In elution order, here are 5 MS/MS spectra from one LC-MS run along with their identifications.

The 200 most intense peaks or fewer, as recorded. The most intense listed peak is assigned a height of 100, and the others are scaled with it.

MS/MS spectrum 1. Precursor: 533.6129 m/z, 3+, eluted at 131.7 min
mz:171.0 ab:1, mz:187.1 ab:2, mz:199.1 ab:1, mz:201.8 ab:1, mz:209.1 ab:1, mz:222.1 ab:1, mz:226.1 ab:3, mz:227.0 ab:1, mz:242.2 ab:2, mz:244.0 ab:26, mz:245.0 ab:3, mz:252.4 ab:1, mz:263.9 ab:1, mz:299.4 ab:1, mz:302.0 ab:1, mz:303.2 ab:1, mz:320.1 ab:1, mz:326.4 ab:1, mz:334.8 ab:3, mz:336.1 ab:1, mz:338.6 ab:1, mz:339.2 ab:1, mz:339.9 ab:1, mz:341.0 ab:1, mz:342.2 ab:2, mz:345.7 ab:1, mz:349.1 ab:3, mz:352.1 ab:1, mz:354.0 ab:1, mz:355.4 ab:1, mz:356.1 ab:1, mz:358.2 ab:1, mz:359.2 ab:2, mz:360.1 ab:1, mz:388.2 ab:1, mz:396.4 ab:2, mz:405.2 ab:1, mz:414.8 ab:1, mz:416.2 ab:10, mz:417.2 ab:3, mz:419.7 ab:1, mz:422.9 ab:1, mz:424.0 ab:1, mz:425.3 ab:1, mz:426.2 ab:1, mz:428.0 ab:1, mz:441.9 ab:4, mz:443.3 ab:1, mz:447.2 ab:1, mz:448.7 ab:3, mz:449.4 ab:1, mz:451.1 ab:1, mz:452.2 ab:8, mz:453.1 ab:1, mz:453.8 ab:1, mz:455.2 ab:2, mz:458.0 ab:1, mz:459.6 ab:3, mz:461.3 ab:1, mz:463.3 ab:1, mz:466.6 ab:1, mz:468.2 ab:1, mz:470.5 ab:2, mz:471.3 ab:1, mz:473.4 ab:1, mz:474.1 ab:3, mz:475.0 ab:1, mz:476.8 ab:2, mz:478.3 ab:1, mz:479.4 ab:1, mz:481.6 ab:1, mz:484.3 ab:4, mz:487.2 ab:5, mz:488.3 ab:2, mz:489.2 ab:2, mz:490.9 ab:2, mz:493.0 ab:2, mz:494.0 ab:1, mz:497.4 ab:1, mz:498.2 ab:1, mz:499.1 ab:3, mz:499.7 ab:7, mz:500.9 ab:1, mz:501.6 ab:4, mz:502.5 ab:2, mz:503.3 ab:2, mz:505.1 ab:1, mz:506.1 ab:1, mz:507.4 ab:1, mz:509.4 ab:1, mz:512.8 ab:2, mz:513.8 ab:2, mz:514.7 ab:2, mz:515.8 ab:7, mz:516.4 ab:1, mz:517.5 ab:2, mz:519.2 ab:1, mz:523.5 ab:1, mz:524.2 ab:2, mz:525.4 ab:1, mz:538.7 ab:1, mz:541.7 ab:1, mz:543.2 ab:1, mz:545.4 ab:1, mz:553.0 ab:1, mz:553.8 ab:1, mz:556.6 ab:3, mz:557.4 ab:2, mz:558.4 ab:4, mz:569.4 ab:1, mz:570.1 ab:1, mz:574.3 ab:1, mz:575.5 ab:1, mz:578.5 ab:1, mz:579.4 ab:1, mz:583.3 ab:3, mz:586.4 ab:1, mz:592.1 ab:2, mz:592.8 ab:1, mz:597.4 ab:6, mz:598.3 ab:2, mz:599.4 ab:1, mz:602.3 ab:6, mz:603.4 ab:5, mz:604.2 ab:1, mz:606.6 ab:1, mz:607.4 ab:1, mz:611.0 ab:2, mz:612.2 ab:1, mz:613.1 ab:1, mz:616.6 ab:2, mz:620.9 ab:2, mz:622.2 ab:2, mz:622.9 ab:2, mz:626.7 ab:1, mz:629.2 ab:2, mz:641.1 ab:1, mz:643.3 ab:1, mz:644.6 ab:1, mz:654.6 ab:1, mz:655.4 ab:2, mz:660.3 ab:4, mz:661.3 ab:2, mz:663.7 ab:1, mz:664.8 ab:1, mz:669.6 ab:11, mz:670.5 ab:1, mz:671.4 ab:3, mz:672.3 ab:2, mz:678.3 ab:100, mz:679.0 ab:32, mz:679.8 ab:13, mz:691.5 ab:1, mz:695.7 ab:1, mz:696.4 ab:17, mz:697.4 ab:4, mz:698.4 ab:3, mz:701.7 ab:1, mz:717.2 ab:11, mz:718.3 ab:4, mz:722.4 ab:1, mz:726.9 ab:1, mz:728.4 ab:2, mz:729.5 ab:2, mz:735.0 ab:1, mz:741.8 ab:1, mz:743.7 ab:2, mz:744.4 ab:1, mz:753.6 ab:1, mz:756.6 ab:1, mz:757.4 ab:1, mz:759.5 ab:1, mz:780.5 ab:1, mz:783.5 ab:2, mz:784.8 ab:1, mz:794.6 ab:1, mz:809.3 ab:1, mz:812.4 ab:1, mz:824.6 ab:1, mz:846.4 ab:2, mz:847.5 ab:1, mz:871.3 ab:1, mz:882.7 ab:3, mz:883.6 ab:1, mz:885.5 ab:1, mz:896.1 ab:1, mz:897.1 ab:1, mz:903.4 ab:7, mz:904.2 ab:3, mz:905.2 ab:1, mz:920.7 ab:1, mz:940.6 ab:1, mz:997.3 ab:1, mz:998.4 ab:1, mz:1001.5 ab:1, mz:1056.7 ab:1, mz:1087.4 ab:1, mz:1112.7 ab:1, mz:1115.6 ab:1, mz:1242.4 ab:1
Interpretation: IKLELVGEDDAGDPK
Estimated probability: 0.99
Also possible: nothing close
Fragment assignments: 678.3 b13++, 244.0 y2+ or y5++, 696.4 b6+, 717.2 y7+, 669.6 b13-H2O++, 416.2 y4+, 452.2 y9++, 903.4 y9+, 597.4 b5+, 602.3 y6+, 487.2 y5+, 697.4 b6+ iso1, 441.9 b8++, 718.3 y7+ iso1, 558.4 y11++, 484.3 b4+, 417.2 y4+ iso1, 904.2 y9+ iso1, 583.3 b11-H2O++, 226.1 y2-H2O+, 620.9 b12++, 242.2 b2+, 598.3 b5+ iso1, 488.3 y5+ iso1

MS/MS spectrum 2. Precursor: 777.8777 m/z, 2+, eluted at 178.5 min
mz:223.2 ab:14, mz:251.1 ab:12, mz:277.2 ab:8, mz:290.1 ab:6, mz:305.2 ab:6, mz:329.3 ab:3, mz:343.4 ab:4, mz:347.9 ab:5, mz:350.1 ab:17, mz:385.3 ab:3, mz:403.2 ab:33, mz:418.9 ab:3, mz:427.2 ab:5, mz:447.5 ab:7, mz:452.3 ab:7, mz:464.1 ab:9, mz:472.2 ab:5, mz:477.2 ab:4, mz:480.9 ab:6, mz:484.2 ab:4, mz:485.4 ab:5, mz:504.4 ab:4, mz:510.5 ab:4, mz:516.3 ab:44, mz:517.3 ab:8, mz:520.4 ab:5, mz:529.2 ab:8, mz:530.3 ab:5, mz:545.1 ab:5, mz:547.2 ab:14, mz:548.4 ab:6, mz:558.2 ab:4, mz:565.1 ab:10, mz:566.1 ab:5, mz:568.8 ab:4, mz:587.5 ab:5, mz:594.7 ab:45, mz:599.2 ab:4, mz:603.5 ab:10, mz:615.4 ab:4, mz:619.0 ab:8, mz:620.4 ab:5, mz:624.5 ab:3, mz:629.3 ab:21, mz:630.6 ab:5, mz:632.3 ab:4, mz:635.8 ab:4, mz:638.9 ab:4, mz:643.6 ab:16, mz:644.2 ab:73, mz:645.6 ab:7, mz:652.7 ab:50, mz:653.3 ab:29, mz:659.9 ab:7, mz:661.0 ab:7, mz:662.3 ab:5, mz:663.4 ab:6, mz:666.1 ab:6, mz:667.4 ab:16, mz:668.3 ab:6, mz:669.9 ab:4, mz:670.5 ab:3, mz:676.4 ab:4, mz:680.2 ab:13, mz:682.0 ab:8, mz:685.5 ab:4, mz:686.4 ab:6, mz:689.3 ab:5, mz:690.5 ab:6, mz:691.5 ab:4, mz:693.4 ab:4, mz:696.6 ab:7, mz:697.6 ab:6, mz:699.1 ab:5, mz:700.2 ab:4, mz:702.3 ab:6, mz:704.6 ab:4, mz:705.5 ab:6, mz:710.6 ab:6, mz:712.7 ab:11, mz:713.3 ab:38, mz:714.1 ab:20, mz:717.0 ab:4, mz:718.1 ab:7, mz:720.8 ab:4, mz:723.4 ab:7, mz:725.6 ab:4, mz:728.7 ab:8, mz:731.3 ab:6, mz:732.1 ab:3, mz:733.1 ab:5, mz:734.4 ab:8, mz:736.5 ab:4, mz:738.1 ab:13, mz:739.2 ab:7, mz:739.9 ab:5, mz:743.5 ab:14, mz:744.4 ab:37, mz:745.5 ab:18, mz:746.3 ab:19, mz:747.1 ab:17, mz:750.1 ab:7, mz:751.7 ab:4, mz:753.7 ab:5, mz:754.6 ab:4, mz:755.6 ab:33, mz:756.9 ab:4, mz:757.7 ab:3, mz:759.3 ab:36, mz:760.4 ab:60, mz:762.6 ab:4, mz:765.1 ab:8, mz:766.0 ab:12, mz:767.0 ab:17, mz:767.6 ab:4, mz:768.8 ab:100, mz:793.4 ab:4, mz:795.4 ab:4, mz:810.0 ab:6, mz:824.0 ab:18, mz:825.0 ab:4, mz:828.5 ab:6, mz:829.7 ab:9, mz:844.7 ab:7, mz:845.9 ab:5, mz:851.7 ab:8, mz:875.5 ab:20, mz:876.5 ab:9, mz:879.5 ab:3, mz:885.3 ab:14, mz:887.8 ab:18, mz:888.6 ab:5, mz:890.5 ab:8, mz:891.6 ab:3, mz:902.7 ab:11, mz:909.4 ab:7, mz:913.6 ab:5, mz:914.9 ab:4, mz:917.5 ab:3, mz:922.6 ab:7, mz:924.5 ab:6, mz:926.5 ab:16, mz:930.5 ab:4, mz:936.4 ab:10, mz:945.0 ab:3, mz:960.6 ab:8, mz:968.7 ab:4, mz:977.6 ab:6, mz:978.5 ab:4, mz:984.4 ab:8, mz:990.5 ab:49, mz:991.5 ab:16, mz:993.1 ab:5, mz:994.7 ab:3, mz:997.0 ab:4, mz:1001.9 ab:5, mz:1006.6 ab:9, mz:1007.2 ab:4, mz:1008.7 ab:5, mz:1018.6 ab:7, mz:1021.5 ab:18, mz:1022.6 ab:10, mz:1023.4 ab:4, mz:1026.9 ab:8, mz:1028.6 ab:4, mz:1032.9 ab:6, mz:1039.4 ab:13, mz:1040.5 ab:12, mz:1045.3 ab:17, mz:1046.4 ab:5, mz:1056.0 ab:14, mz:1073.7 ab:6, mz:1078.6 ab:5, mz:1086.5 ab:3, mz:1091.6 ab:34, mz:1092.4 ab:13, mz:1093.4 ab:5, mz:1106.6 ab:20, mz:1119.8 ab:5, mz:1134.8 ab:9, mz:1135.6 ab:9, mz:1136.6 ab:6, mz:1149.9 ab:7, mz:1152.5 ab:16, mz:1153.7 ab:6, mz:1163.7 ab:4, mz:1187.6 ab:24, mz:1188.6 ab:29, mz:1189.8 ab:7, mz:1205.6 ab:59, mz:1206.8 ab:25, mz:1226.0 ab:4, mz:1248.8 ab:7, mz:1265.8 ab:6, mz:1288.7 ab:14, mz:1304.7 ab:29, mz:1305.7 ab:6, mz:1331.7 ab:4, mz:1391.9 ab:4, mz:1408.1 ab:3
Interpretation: SYVNTDMDIILDR
Estimated probability: 0.99
Also possible: nothing close
Fragment assignments: 768.8 p-H2O++, 1205.6 y10+, 652.7 y11++, 990.5 y8+, 516.3 y4+, 744.4 y6+, 1091.6 y9+, 403.2 y3+, 1304.7 y11+, 1188.6 y10-NH3+, 1206.8 y10+ iso1, 629.3 y5+, 875.5 y7+, 745.5 y6+ iso1, 1021.5 b9-H2O+, 350.1 b3+, 1152.5 b10+, 991.5 y8+ iso1, 926.5 b8+, 223.2 a2+, 547.2 b5-H2O+, 1039.4 b9+, 1092.4 y9+ iso1, 680.2 b6+, 251.1 b2+, 603.5 y10++, 565.1 b5+, 1022.6 b9-H2O+ iso1, 876.5 y7+ iso1, 464.1 b4+, 517.3 y4+ iso1, 734.4 y12++, 290.1 y2+, 1305.7 y11+ iso1, 566.1 b5+ iso1, 793.4 b7-H2O+

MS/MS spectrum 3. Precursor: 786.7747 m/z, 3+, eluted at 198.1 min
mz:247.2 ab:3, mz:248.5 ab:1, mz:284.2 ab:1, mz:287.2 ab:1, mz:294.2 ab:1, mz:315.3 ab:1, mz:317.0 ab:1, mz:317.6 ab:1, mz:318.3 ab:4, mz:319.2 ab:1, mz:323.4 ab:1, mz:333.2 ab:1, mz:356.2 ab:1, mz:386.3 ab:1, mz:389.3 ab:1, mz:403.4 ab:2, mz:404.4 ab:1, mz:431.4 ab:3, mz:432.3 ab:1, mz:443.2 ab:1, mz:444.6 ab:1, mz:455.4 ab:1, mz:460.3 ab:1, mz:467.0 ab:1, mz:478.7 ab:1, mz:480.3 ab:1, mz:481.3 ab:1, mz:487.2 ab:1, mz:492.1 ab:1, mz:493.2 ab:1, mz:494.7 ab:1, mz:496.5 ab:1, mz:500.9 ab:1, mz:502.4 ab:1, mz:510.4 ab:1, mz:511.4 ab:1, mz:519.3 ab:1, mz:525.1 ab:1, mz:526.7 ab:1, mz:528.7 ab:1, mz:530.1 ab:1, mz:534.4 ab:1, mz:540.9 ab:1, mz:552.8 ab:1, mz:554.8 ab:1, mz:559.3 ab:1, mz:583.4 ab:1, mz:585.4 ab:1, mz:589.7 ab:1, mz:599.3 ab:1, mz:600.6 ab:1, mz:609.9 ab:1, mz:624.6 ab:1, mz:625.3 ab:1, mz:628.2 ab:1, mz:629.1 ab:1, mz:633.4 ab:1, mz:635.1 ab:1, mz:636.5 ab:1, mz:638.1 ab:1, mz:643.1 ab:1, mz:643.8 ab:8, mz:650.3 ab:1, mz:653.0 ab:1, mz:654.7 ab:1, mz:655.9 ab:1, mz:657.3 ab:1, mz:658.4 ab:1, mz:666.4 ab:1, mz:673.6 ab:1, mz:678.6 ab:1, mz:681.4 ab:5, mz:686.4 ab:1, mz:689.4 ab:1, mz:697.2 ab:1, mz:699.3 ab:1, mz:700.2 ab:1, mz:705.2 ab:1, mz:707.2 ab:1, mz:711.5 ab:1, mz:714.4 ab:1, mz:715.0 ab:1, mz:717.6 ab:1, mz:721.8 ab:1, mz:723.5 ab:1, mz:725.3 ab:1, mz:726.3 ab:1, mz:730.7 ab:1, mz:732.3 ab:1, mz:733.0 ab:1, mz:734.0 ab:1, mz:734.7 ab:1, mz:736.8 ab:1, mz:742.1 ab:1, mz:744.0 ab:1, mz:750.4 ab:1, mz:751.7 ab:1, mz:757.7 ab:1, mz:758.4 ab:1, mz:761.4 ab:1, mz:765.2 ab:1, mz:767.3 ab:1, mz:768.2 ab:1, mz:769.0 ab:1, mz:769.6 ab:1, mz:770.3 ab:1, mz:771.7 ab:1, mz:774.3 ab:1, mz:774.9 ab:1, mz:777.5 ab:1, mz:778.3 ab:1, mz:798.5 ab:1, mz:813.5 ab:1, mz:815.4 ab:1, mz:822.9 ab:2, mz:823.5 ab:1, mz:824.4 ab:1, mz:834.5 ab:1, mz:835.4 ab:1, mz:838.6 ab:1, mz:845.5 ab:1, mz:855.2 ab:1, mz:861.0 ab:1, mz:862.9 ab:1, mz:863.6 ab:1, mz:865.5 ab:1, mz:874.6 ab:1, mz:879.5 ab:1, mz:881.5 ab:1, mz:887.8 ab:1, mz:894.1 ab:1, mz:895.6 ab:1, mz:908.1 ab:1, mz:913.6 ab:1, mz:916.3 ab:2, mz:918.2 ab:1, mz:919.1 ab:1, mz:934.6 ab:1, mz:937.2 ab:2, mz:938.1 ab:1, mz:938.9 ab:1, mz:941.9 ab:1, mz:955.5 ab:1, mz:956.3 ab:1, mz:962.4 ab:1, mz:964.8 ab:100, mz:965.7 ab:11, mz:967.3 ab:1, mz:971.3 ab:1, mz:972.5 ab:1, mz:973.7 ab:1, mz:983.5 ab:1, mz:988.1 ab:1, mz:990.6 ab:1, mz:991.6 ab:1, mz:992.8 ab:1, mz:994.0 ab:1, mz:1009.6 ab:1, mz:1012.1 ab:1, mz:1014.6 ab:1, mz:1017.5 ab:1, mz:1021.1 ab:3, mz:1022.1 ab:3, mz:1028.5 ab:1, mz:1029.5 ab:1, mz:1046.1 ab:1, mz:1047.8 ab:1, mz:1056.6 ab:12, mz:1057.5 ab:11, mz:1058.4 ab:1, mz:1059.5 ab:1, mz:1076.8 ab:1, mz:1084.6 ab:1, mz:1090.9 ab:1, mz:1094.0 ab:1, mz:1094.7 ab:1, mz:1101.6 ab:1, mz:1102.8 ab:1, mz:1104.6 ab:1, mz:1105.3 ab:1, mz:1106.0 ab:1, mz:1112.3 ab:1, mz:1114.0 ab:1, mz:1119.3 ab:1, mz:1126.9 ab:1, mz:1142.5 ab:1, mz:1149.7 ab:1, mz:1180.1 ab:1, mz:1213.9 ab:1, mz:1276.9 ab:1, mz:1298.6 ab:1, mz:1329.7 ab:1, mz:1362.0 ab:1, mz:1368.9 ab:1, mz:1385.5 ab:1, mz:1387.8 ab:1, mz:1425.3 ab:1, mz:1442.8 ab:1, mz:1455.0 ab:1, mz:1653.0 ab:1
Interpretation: FVALPGEAGELGILPGHTPLITR
Estimated probability: 0.90
Also possible: nothing close
Fragment assignments: 964.8 y19++, 1056.6 y21++, 643.8 y19+++, 681.4 y20+++, 318.3 b3+, 247.2 b2+, 431.4 b4+, 1021.1 y20++, 432.3 b4+ iso1

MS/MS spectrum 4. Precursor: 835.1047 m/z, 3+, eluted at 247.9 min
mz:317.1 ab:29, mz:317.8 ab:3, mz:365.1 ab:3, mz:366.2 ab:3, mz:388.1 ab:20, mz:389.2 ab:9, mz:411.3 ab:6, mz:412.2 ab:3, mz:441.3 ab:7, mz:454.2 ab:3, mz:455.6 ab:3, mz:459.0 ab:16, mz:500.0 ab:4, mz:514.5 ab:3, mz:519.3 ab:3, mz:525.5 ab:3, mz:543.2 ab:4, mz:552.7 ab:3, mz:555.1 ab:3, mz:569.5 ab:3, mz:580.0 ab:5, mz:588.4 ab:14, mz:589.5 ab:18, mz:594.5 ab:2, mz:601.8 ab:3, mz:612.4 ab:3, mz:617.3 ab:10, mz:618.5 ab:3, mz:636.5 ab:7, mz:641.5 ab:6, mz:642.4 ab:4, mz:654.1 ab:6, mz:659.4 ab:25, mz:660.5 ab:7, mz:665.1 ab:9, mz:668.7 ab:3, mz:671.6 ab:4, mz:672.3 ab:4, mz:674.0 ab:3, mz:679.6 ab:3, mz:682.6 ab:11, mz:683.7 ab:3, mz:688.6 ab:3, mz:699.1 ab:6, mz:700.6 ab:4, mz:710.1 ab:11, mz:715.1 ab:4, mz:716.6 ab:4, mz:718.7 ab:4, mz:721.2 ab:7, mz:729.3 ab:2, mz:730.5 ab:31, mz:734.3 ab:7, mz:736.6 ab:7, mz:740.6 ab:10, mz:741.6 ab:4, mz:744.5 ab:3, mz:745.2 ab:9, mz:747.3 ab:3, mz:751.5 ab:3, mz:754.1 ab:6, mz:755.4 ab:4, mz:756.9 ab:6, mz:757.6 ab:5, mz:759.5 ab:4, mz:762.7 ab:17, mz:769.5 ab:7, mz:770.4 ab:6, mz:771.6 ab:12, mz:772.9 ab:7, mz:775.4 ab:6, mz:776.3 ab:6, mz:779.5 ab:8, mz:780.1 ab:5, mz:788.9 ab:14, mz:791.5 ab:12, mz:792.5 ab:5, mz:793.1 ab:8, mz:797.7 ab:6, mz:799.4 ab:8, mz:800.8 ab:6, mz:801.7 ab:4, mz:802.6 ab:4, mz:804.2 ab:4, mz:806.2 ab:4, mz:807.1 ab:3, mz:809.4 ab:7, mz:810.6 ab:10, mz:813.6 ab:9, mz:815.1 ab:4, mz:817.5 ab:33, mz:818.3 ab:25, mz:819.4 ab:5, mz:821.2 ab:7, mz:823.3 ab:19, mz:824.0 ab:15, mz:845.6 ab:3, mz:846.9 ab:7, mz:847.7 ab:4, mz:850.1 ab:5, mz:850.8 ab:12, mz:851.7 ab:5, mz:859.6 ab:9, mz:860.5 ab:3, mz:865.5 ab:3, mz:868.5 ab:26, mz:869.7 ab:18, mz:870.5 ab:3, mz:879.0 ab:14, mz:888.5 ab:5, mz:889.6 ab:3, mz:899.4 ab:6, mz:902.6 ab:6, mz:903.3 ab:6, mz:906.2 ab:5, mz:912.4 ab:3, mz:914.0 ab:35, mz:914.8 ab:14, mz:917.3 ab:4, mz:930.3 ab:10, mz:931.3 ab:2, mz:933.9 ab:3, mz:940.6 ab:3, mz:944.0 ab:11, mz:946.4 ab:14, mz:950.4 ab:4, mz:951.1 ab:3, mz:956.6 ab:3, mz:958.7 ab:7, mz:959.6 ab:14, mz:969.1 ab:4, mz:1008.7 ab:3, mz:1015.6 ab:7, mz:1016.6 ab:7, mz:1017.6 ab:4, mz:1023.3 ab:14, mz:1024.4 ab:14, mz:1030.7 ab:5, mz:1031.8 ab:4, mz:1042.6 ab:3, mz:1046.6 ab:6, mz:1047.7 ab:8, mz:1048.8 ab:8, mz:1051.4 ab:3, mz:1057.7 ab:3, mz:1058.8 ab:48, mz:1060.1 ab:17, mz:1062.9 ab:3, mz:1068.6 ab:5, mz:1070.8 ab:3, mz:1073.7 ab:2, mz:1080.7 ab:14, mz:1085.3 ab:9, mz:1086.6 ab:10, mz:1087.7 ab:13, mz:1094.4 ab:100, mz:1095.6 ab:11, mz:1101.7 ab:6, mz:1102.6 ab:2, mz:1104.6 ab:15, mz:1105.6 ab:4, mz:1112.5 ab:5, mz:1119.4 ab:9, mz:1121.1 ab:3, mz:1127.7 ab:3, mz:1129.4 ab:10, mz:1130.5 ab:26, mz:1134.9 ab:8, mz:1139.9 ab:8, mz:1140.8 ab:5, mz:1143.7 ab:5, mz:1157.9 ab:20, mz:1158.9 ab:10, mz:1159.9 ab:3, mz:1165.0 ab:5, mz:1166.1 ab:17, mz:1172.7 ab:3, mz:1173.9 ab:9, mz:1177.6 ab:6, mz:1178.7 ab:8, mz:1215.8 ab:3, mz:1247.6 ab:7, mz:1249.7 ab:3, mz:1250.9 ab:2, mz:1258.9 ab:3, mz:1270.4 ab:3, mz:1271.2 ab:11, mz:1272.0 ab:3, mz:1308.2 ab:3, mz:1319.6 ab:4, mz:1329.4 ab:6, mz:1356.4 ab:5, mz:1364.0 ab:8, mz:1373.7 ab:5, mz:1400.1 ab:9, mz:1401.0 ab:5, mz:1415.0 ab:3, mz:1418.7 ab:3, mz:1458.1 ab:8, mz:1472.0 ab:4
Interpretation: ILVDQLSVFAALEGTESAAEAAAAR
Estimated probability: 0.99
Also possible: nothing close
Fragment assignments: 1094.4 b22++, 1058.8 b21++, 914.0 b18-H2O++, 817.5 y9+, 730.5 y8+, 317.1 y3+, 868.5 b8+, 659.4 y7+, 388.1 y4+, 869.7 b8+ iso1, 1104.6 y12+, 1023.3 b20++ or y21-H2O++, 946.4 y10+, 588.4 y6+, 1080.7 y22-H2O++, 682.6 b6+, 617.3 y13++, 1086.6 b10+, 745.2 y16++, 1085.3 b22-H2O++, 799.4 y9-H2O+, 1015.6 b9+, 769.5 b7+, 660.5 y7+ iso1, 1105.6 y12+ iso1, 683.7 b6+ iso1

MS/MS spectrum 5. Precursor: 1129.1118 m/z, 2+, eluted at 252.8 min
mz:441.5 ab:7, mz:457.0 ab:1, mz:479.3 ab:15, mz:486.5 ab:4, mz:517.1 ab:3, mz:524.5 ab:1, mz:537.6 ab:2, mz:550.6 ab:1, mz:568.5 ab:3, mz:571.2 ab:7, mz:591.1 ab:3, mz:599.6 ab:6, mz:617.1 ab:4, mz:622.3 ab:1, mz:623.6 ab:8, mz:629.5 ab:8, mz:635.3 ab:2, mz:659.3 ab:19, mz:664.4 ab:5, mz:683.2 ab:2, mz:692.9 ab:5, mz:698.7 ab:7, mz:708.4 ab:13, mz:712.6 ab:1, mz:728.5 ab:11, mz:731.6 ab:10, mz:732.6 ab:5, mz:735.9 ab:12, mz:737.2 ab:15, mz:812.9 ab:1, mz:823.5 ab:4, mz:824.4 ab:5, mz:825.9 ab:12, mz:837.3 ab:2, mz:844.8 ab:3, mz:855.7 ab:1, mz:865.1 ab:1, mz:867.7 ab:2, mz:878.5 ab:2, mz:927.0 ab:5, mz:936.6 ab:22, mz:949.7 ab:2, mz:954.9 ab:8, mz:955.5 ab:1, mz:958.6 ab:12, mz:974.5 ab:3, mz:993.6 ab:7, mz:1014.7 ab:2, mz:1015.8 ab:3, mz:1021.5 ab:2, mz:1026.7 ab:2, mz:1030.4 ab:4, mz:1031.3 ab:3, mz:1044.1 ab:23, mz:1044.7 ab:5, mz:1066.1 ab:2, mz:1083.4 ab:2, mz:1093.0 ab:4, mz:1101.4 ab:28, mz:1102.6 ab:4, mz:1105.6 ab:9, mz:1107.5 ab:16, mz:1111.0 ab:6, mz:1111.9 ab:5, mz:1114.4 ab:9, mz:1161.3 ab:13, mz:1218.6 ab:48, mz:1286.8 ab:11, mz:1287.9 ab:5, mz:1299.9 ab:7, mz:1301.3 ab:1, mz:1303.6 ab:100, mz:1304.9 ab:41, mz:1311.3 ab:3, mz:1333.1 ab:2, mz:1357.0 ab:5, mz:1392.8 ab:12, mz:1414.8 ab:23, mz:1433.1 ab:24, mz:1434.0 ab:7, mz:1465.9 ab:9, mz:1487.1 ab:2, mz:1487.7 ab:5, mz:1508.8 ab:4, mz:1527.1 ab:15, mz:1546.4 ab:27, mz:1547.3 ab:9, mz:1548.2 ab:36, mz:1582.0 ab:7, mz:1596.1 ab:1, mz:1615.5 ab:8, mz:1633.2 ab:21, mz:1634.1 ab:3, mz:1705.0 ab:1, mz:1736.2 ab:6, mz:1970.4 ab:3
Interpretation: LVDIIASLEPTFGGINLEDIK
Estimated probability: 0.99
Also possible: nothing close
Fragment assignments: 1303.6 y12+, 1433.1 y13+, 936.6 b9-H2O+, 1633.2 y15+, 1527.1 b15+, 958.6 y9+, 825.9 b8+, 1286.8 y12-NH3+, 731.6 y6+, 1105.6 y10+, 954.9 b9+, 441.5 b4+, 1299.9 b12+, 1434.0 y13+ iso1, 1736.2 b17-H2O+, 599.6 y5-H2O+, 1357.0 b13+, 732.6 y6+ iso1, 1287.9 y12-NH3+ iso1, 927.0 a9+, 486.5 y4-H2O+, 844.8 y7+, 1634.1 y15+ iso1

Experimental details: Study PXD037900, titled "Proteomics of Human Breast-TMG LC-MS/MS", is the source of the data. Digestion was done with trypsin. Fragmentation = CID. Low-resolution MS/MS; allow 0.5 m/z on fragment masses.